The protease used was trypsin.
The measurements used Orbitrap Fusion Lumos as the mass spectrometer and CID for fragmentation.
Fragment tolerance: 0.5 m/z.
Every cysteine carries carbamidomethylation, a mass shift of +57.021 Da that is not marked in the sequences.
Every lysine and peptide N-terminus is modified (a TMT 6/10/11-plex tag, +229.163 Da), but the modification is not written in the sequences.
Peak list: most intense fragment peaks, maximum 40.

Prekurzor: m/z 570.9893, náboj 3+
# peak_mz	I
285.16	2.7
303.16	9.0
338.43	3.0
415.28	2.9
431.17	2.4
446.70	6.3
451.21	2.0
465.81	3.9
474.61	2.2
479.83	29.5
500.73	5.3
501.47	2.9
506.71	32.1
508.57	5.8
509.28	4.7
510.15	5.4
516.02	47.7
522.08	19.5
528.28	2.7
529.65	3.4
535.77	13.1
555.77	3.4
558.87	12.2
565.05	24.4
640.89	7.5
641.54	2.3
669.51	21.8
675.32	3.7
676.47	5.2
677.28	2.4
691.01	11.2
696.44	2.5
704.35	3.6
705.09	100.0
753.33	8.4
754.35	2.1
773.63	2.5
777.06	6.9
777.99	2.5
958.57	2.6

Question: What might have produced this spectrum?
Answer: ELKEPPQGAHF - 0.99

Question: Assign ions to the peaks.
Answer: 705.09 (b9 2+) | 516.02 (b10 3+) | 479.83 (b4 2+) | 565.05 (parent-H2O 3+) | 669.51 (b8 2+) | 303.16 (y2) | 753.33 (y7) | 640.89 (b7 2+) | 415.28 (b3 2+) | 285.16 (y2-H2O) | 528.28 (b5 2+) | 958.57 (b4) | 773.63 (b10 2+) | 431.17 (y4) | 754.35 (y7 iso1)